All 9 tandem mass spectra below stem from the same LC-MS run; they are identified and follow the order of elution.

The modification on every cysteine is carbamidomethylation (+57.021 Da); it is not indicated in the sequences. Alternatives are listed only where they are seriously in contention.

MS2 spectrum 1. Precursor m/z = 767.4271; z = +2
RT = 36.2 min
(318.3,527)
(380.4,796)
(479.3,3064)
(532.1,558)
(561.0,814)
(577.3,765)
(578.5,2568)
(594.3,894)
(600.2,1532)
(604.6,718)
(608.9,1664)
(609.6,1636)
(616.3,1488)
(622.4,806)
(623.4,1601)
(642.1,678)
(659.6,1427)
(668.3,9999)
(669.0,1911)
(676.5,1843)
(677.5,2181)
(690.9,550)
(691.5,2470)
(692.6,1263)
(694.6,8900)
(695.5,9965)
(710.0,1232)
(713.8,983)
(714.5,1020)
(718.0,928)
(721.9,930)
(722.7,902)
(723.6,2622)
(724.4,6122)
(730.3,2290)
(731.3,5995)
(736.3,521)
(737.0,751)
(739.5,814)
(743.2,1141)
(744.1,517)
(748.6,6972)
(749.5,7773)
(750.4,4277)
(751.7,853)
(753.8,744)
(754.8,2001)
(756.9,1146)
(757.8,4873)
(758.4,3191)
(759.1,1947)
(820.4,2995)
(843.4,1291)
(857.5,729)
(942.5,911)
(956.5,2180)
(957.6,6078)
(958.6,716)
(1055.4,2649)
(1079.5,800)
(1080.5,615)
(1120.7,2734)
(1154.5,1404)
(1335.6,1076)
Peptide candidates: {"VVSQYHELVVQAR(+6)": "99%"}
Matched peaks: y11++ 668.3; y8 957.6; precursor-H2O++ 758.4; y4 479.3; y7 820.4; y9 1120.7; y5 578.5; y6 691.5; b12++ 677.5; b8 956.5; b10 1154.5; b7 843.4; y6 iso1 692.6; y11 or b12-H2O 1335.6; b6 714.5; y12++ 718.0; y9++ 561.0; y3 380.4; b5 577.3; y8 iso1 958.6; b11++ 642.1

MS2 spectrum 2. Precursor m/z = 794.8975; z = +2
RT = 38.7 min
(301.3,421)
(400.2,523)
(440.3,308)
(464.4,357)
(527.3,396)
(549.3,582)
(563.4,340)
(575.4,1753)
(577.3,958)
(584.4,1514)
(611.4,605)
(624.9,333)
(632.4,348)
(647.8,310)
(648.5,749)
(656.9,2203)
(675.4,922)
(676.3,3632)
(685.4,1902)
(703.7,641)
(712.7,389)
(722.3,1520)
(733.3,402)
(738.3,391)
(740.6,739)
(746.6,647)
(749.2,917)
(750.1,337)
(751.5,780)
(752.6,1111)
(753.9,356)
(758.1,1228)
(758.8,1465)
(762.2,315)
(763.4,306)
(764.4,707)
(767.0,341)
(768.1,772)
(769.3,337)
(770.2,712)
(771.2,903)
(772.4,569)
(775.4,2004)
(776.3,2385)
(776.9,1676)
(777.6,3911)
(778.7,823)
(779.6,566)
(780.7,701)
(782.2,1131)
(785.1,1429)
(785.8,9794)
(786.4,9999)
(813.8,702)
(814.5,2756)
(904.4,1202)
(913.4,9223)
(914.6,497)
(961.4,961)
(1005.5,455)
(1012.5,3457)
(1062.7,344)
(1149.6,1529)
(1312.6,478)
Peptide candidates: {"IYYHVVETGSMGAR(+6)": "99%"}
Matched peaks: precursor-H2O++ 785.8; y9 913.4; b5 676.3; y10 1012.5; y8 814.5; y12++ 656.9; b6 775.4; y7 685.4; y11++ or b10++ 575.4; y11 or b10 1149.6; y6 584.4; b7 904.4; b4 577.3; a4 549.3; y9 iso1 914.6; y12 1312.6; b8 1005.5; y5 527.3; y13++ 738.3; b9 1062.7

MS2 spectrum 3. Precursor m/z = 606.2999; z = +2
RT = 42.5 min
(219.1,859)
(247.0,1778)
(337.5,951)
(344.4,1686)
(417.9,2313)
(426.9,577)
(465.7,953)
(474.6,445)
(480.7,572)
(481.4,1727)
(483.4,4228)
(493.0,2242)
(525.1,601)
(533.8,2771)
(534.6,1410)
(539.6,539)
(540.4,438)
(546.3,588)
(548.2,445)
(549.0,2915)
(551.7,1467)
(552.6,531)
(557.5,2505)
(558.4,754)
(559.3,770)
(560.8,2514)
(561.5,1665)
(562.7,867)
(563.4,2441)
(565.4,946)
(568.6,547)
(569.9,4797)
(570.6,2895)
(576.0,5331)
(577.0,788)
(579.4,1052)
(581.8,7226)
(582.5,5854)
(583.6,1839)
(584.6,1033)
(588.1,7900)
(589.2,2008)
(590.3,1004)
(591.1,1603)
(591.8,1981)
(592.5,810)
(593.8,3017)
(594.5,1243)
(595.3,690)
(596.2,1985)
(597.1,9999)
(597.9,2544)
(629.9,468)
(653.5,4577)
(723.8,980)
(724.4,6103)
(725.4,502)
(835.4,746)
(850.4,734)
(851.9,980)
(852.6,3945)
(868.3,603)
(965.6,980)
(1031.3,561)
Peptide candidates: {"DMLQAATHYR(+6)": "99%"}
Matched peaks: precursor-H2O++ 597.1; y6 724.4; y4 582.5; y5 653.5; y8++ 483.4; y7 852.6; y9++ 549.0; y4 iso1 583.6; b2 247.0; y3 481.4; y2 344.4; y8 965.6; y4-NH3 565.4; a2 219.1; b5 559.3; y7-NH3 835.4; b8-H2O 850.4; y7++ 426.9; y6 iso1 725.4

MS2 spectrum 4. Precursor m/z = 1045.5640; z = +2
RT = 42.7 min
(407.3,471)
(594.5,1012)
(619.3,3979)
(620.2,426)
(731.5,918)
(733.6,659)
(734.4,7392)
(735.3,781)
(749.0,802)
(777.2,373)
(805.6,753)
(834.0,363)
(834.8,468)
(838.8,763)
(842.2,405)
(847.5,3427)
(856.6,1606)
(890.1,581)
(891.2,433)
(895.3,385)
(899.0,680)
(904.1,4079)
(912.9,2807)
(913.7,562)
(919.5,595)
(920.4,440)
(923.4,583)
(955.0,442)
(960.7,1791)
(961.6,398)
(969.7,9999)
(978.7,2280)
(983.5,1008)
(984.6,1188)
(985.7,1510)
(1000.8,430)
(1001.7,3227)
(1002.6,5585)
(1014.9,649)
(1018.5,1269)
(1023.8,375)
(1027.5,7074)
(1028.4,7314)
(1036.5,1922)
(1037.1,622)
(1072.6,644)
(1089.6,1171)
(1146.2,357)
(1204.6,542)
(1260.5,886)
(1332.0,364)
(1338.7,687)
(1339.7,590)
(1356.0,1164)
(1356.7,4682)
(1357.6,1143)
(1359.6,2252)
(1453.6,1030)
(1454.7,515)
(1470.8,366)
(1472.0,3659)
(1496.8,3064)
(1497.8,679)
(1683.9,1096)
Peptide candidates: {"IMR(+6)PDDANVAGNVHGGTILK(+6)": "99%"}
Matched peaks: b19++ 969.7; b6 734.4; y14 1356.7; b5 619.3; y15 1472.0; y10 1001.7; b14 1496.8; b18++ 912.9; b13 1359.6; precursor-H2O++ 1036.5; b19-H2O++ 960.7; b17++ 856.6; b9 1018.5; y10-NH3 984.6; b10 1089.6; y14 iso1 1357.6; y17 1683.9; y6 594.5; y10-H2O 983.5; y7 731.5; b12 1260.5; b14++ 749.0; b6 iso1 735.3; b7 805.6; y14-H2O 1338.7; b14 iso1 1497.8; b8 919.5; b3 407.3; b8 iso1 920.4; b5 iso1 620.2

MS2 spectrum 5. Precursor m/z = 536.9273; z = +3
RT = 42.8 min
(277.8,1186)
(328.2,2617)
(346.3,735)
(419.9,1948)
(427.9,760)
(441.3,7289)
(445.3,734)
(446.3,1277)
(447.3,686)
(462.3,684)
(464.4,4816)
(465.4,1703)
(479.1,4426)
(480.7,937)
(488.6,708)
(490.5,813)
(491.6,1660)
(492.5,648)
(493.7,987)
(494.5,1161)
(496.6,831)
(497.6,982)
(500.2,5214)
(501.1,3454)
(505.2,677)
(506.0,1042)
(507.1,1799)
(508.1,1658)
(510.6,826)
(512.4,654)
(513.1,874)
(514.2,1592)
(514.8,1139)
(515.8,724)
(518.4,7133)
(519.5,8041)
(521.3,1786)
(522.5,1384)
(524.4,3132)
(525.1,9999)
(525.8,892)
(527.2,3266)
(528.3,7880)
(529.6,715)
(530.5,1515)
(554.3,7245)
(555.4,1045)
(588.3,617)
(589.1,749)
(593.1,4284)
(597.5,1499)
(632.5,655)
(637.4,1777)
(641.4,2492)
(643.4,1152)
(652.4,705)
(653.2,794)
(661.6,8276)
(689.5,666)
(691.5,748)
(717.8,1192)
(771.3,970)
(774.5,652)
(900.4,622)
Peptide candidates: {"SSIHNFMTHPEFR(+6)": "99%"}
Matched peaks: y10++ 661.6; b9-H2O++ 519.5; b9++ 528.3; y10+++ 441.3; y4 554.3; y11+++ 479.1; y9++ 593.1; y2 328.2; b11++ 641.4; b5-H2O 521.3; y11++ 717.8; y4++ 277.8; y4 iso1 555.4; y5 691.5; y5++ 346.3; y10-H2O++ 652.4; y7++ 462.3; b8-H2O 900.4

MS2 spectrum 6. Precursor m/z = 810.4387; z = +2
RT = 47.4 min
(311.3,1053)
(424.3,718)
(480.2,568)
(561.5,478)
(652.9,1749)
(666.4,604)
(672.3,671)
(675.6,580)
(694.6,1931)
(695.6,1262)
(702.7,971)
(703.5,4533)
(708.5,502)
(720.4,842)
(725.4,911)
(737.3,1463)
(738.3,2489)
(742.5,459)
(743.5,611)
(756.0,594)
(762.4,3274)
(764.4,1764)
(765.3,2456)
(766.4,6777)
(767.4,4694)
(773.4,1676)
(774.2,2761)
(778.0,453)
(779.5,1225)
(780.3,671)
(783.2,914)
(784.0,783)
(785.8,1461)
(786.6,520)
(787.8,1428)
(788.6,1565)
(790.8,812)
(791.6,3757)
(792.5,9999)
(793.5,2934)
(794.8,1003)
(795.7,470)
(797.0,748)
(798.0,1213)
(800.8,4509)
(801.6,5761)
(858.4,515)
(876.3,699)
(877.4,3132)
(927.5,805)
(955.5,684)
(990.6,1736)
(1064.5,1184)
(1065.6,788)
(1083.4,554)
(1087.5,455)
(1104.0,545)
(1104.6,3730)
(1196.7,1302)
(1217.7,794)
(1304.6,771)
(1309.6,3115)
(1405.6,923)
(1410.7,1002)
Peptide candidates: {"TITSLNLDSNHITGK(+6)": "99%"}
Matched peaks: precursor-H2O++ 801.6; y13++ 703.5; y10 1104.6; y7 762.4; y8 877.4; b12 1309.6; y12++ 652.9; y9 990.6; b11 1196.7; y3 311.3; b13 1410.7; y13 1405.6; b7-H2O or b14-H2O++ 725.4; b9-H2O 927.5; y11 1217.7; y12 1304.6; y4 424.3; b7 743.5; b8 858.4; y5 561.5; y10-NH3 1087.5

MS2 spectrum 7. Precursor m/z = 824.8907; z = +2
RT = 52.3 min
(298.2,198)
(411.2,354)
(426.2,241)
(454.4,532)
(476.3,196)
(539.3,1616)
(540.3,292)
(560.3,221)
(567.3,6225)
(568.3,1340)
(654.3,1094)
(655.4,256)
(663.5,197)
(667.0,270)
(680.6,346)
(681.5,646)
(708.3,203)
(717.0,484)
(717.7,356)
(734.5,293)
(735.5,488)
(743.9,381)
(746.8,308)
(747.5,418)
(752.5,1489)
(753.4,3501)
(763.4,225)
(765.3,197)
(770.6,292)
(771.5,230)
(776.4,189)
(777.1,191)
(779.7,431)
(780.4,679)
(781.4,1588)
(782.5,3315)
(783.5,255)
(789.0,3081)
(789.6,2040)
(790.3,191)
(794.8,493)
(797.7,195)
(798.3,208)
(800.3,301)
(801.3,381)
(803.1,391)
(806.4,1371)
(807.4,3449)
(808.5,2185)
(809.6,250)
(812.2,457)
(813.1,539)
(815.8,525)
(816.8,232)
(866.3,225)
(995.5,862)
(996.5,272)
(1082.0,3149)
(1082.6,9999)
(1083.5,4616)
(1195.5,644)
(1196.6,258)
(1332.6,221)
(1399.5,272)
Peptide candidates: {"GVCHIPMAEPFCPK(+6)": "99%"}
Matched peaks: y9 1082.6; b5 567.3; y9 iso1 1083.5; a5 or y4-H2O 539.3; b5 iso1 568.3; y5 654.3; b9 995.5; y10 1195.5; b4 454.4; y12++ 746.8; b12 1399.5; b9 iso1 996.5; y11++ 667.0; y10 iso1 1196.6; y5 iso1 655.4; a4 426.2; b8 866.3; y11 1332.6

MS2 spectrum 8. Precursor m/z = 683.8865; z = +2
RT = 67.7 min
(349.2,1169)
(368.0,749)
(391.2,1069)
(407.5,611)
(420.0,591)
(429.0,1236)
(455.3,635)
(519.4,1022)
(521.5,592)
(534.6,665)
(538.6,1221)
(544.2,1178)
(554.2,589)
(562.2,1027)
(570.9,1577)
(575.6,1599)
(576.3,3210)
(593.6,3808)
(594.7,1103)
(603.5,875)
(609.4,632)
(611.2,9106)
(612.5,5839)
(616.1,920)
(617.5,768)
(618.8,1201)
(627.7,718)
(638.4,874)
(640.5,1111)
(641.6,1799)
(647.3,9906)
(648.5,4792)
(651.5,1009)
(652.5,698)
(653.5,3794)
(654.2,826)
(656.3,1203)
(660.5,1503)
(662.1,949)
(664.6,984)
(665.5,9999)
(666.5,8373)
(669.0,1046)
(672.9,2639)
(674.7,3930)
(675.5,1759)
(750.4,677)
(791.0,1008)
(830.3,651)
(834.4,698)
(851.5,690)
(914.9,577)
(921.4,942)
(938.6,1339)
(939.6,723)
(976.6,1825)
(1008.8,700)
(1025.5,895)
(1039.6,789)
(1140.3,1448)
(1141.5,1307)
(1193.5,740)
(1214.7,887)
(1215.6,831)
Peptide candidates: {"LLDSSTVTHLFK(+6)": "90%"}
Matched peaks: precursor-H2O++ 674.7; y10++ 570.9; y10 1140.3; y8 938.6; y10 iso1 1141.5; b4 429.0; y8-NH3 921.4; y9 1025.5; y8 iso1 939.6; y7-NH3 834.4; y7 851.5; y6 750.4

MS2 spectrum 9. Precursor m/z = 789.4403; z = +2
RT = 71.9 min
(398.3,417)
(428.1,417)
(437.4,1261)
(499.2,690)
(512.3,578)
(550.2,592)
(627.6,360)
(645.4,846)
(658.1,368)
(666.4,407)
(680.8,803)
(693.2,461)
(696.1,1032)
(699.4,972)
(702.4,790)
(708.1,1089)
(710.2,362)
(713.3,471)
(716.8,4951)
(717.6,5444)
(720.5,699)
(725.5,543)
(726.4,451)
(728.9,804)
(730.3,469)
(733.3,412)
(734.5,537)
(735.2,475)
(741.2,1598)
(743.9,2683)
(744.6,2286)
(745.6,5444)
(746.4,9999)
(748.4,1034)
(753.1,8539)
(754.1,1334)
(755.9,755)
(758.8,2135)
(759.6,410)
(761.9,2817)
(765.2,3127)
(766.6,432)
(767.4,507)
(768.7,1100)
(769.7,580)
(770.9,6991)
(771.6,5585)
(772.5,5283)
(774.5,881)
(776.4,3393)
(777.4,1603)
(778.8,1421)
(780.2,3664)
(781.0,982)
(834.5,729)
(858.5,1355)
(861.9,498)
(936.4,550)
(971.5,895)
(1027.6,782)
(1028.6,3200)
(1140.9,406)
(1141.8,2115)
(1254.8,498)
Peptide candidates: {"VSHLLGINVTDFTR(+6)": "99%"}
Matched peaks: precursor-H2O++ 780.2; y9 1028.6; y6 744.6; y10 1141.8; y7 858.5; b4 437.4; y8 971.5; y5 645.4; b7-H2O 702.4; b8 834.5; b7 720.5; b5 550.2; y11 1254.8

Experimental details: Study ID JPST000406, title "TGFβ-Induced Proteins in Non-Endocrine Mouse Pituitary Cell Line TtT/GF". The specimen is from Mus musculus. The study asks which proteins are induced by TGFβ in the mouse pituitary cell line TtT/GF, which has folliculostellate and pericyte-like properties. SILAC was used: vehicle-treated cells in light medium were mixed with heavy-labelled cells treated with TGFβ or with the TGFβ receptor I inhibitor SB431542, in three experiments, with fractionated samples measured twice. Recorded for this sample: strain: TtT/GF; material: cultured cells; silac mix: vehicle (light) and SB431542 TGFβ receptor I inhibitor (heavy); fraction: fraction 15. The protein sample was treated with trypsin for digestion. Tandem mass spectra were obtained on LTQ Orbitrap. Low-resolution MS/MS; allow 0.5 m/z on fragment masses.